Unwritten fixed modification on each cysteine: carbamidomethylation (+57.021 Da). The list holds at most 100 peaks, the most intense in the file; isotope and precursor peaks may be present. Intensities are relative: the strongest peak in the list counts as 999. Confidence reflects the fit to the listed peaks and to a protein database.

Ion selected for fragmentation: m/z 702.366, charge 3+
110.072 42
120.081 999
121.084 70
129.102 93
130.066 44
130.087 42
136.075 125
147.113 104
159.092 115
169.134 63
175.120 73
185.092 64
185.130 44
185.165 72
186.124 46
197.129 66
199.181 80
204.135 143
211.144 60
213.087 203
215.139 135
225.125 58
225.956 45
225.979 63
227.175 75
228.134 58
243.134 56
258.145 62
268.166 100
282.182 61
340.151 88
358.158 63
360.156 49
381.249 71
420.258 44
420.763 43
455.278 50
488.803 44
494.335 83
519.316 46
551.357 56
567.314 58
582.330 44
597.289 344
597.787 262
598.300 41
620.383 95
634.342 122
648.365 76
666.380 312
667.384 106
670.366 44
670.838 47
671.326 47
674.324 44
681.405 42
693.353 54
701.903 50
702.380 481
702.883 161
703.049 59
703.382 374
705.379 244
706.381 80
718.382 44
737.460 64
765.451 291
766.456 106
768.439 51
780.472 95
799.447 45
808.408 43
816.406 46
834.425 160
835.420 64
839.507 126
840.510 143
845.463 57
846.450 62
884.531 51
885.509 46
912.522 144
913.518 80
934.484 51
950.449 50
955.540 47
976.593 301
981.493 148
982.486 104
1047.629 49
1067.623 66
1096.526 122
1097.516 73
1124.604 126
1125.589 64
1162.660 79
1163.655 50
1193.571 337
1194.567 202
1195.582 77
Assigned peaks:
y1 +K: 147.113
y2 +G: 204.135
y5 +TTI: 519.316
y6 +D: 634.342
y7 +A: 705.379
y8 +E: 834.425
y9 +F: 981.493
y10 +D: 1096.526
y11 +P: 1193.571
y11++: 597.289
b3 +PGL: 268.166
b4 +L: 381.249
b5 +L: 494.335
b6 +G: 551.357
b7 +D: 666.380
b8 +V: 765.451
b9 +F: 912.522
b11 +PD: 1124.604
y1-H2O: 129.102
y1-NH3: 130.087
y2-H2O: 186.124
y8-H2O: 816.406
a8: 737.460
a9: 884.531
internal PD-CO: 185.092
internal TI-H2O: 197.129
internal LL-CO: 199.181
internal PD: 213.087
internal TI: 215.139
internal LL: 227.175
internal FPD: 360.156
imm. F: 120.081
imm. F 13C: 121.084
y11++ 13C: 597.787
b7 13C: 667.384
y7 13C: 706.381
b8 13C: 766.456
b9 13C: 913.518
y11 13C: 1194.567
Assignment: PGLLLGDVFPDFEADTTIGK (near certain)
Modifications: none; Chemical formula: C97H149N21O31; Share of listed intensity explained: 55%; Bond coverage: 15 of 19; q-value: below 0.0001; Residues the ladder does not order: P1-L3, T16-I18

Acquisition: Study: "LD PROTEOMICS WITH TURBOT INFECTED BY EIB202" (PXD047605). The sample analysed here came from Scophthalmus maximus. The sample: material: liver lipid droplets; time: 48 hours post-injection; treatment: PBS injection (control). Enzymatic digestion was performed using trypsin. The instrument was Q Exactive HF, and the fragmentation method was HCD.